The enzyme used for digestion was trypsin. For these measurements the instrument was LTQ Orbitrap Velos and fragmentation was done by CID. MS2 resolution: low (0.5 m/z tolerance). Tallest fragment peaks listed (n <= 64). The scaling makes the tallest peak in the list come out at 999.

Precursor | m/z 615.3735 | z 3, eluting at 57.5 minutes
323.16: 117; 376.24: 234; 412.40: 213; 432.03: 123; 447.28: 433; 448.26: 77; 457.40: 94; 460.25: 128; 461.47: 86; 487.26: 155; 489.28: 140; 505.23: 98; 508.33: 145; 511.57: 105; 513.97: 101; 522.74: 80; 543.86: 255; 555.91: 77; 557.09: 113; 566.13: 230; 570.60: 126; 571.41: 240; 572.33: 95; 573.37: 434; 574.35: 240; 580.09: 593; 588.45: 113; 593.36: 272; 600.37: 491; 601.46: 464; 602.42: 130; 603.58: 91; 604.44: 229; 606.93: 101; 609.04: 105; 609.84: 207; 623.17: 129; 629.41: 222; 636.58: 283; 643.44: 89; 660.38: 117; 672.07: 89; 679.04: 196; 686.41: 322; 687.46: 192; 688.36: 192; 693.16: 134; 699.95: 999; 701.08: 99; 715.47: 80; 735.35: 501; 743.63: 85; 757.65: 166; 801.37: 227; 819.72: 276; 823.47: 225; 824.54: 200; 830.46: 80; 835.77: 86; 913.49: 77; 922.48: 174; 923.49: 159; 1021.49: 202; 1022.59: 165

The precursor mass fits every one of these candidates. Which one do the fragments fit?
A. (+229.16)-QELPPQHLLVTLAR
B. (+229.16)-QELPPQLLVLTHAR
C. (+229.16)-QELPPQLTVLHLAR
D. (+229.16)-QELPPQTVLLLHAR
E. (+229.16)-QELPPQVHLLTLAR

Candidate E. Matches (b and y ions) = 13 for A, 9 for B, 10 for C, 10 for D and 18 for E.

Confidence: very strong, 99%
Assignments: y7^2 at 412.40, y4 at 460.25, b2 at 487.26, y5 at 573.37, b8^2 at 580.09, b3 at 600.37, b9^2 at 636.58, y6 at 686.41, b10^2 at 693.16, b11^2 at 743.63, y7 at 823.47, b6 or y8 at 922.48, b7 at 1021.49, b7 M+1 at 1022.59